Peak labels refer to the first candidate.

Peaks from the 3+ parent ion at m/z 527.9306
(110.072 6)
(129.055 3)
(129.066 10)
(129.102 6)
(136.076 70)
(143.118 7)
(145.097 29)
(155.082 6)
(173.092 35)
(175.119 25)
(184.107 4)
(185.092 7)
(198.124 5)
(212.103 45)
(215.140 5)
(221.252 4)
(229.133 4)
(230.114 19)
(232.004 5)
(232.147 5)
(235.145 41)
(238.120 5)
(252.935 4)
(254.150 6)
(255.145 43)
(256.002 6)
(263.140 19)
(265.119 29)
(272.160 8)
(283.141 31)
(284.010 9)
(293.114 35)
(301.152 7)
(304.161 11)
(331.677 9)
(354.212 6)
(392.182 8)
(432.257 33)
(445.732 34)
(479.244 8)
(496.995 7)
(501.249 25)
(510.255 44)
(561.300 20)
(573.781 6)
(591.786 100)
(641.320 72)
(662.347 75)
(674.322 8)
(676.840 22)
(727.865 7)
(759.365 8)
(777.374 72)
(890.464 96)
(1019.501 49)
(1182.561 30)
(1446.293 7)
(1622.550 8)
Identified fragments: b2+ 129.066, Imm-Y 136.076, int(AT-CO) 145.097, int(AT-H2O) 155.082, int(AT) 173.092, y1+ 175.119, b3-H2O+ 212.103, b3+ 230.114, int(VY-CO) 235.145, int(TAV-H2O) 254.150, int(VY) 263.140, int(YE-CO) 265.119, int(TAV) 272.160, b4-H2O+ 283.141, int(YE) 293.114, b4+ 301.152, y2+ 304.161, y5++ 331.677, int(VYE) 392.182, y3+ 432.257, y7++ 445.732, y8-H2O++ 501.249, y8++ 510.255, y4+ 561.300, y9++ 591.786, y10++ 641.320, y5+ 662.347, y11++ 676.840, y6-H2O+ 759.365, y6+ 777.374, y7+ 890.464, y8+ 1019.501, y9+ 1182.561
Candidates, best first: {"GATAVYELDTEKER": "99%"}
PTMs: none; Formula: C67H108N18O26; Monoisotopic mass: 1580.7682 Da; Precursor mass error: +1.1 ppm; Matched intensity: 86%; Backbone bonds with an ion: 12 of 13; From protein: E3 ubiquitin-protein ligase RNF113A (RNF113A, O15541); Residues: 115-128; Protein's organism: Homo sapiens

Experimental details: The sample derives from Homo sapiens. Peptides were fragmented with HCD.